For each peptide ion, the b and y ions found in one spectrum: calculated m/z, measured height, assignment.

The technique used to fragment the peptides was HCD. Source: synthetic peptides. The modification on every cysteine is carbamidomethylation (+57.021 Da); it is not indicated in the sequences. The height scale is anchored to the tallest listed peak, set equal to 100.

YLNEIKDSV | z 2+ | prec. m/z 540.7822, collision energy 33
118.086 = 12% [y1]
205.118 = 8% [y2]
277.155 = 48% [b2]
320.145 = 3% [y3]
391.198 = 12% [b3]
448.240 = 100% [y4]
520.240 = 11% [b4]
561.324 = 52% [y5]
690.367 = 22% [y6]
804.410 = 99% [y7]
917.494 = 21% [y8]
963.478 = 5% [b8]

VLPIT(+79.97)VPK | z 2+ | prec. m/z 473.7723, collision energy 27
147.113 = 1% [y1]
213.160 = 20% [b2]
244.166 = 4% [y2]
343.234 = 2% [y3]
367.696 = 100% [y6^2]
424.238 = 3% [y7^2]
524.248 = 1% [y4]
734.385 = 47% [y6]

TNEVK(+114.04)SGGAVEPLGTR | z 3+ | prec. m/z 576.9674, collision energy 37
175.119 = 8% [y1]
216.098 = 22% [b2]
272.166 = 14% [y5^2]
276.167 = 2% [y2]
333.188 = 19% [y3]
345.140 = 16% [b3]
444.209 = 6% [b4]
446.272 = 17% [y4]
543.325 = 100% [y5]
672.367 = 29% [y6]
686.347 = 3% [b5]
771.436 = 15% [y7]
773.379 = 2% [b6]
842.473 = 5% [y8]
887.422 = 1% [b8]
899.495 = 3% [y9]
956.516 = 10% [y10]
958.459 = 4% [b9]
1043.548 = 17% [y11]

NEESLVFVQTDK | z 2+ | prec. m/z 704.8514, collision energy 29
147.113 = 13% [y1]
244.093 = 100% [b2]
373.135 = 57% [b3]
518.787 = 4% [y9^2]
583.309 = 2% [y10^2]
647.830 = 1% [y11^2]
1036.567 = 99% [y9]
1165.610 = 100% [y10]

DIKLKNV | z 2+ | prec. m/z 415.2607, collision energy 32
118.086 = 8% [y1]
229.118 = 8% [b2]
232.129 = 14% [y2]
299.700 = 7% [b5^2]
301.205 = 12% [y5^2]
357.213 = 17% [b3]
357.747 = 15% [y6^2]
360.224 = 22% [y3]
470.297 = 25% [b4]
473.308 = 22% [y4]
598.392 = 9% [b5]
601.403 = 100% [y5]
712.435 = 10% [b6]